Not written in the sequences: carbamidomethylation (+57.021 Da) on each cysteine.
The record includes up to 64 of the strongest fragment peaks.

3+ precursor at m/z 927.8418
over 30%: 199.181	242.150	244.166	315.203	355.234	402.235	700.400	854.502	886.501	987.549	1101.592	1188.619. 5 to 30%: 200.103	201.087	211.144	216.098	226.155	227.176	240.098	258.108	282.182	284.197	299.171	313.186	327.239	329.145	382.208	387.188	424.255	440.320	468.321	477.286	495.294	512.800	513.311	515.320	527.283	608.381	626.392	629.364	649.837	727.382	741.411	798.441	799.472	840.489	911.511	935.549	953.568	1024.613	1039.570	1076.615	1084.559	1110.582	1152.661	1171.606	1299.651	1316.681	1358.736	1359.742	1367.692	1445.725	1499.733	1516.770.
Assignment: LLGALSALDVAQIAEQSNTSVANLSAPK, probability 99%
PTMs: none | Mass error: +4.2 ppm | Intensity explained: 79% | Cleavages seen: 23 of 27 | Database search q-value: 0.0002 | From protein: Protein tfg-1 (tfg-1, Q9U1W1) | Position in protein: 115-142 | Protein's organism: Caenorhabditis elegans | Precursor neutral mass: 2780.504 Da
Fragment ions: {"y2": 244.166, "y3": 315.203, "y4": 402.235, "y5": 515.320, "y6": 629.364, "y7": 700.400, "y8": 799.472, "y9": 886.501, "y10": 987.549, "y11": 1101.592, "y12": 1188.619, "y13": 1316.681, "y14": 1445.725, "y15": 1516.770, "b2": 227.176, "b3": 284.197, "b4": 355.234, "b5": 468.321, "b7": 626.392, "b9": 854.502, "b10": 953.568, "b11": 1024.613, "b12": 1152.661, "y2-H2O": 226.155, "y11-NH3": 1084.559, "y12-NH3": 1171.606, "y13-NH3": 1299.651, "y13-H2O++": 649.837, "y15-NH3": 1499.733, "b7-H2O": 608.381, "b10-H2O": 935.549, "a2": 199.181, "a4": 327.239, "a5": 440.320, "internal-AQ": 200.103, "internal-AE": 201.087, "internal-QS": 216.098, "internal-EQ-H2O": 240.098, "internal-QI": 242.150, "internal-EQ": 258.108, "internal-VAQ": 299.171, "internal-AQI": 313.186, "internal-AEQ": 329.145, "internal-SALD": 387.188}

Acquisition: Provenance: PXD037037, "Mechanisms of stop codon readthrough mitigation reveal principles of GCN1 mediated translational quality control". Organisms in this study: Caenorhabditis elegans and Homo sapiens. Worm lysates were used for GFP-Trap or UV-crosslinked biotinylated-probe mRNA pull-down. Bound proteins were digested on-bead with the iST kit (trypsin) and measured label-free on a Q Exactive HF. Proteins were digested with trypsin. Measured on Q Exactive HF (HCD).